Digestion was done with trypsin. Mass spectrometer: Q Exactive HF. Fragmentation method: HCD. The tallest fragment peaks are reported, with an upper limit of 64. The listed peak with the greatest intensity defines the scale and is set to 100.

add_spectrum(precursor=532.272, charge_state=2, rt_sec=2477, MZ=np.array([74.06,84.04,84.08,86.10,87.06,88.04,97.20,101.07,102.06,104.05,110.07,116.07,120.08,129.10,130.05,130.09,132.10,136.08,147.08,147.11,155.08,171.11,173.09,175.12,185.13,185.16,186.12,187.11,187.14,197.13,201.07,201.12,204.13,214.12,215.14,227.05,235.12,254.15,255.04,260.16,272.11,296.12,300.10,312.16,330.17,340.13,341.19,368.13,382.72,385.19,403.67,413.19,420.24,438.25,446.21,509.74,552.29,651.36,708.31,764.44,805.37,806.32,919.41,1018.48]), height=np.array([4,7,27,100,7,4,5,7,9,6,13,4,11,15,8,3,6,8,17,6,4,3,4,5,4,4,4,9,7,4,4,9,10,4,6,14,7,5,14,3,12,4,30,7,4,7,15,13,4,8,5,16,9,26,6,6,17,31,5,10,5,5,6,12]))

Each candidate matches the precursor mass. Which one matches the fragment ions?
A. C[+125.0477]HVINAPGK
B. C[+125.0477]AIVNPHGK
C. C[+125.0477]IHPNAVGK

B fits best. b and y ions with a match: 2 for A, 10 for B and 2 for C.

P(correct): 0.99
Fragment ions: 86.10 = L/I immonium, 651.36 = y6, 300.10 = b2, 84.08 = K-NH3 immonium, 438.25 = y4, 552.29 = y5, 413.19 = b3, 341.19 = y3, 129.10 = y1-H2O, 110.07 = H immonium, 272.11 = a2, 764.44 = y7, 204.13 = y2, 420.24 = y4-H2O, 187.11 = y2-NH3, 385.19 = a3, 235.12 = internal PH, 87.06 = N immonium, 147.11 = y1, 186.12 = y2-H2O, 185.13 = internal AI, 382.72 = y7(2+), 214.12 = internal VN, 201.07 = a1, 130.09 = y1-NH3